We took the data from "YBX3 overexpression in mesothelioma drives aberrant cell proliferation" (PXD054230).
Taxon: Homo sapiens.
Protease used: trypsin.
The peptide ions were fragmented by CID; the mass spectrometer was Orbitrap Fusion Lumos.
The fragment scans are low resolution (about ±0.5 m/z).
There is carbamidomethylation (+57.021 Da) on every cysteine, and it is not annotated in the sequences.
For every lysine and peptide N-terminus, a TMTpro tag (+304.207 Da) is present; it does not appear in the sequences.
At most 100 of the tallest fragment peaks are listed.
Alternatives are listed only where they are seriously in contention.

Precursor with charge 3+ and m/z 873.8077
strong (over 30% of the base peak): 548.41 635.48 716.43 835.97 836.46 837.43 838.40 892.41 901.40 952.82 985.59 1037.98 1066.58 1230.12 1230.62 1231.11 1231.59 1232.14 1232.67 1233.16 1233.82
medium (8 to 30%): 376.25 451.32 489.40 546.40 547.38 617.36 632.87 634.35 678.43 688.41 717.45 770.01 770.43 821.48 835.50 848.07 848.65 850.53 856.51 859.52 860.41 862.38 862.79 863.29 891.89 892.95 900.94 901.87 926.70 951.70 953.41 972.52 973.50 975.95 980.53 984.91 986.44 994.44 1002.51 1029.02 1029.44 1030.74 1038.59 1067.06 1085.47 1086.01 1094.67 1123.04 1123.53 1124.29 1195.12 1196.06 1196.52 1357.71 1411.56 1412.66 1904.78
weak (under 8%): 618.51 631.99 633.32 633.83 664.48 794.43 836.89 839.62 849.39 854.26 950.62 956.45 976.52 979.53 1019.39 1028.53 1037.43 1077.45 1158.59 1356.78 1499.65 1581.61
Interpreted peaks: nothing assigned
Putative IDs: not identified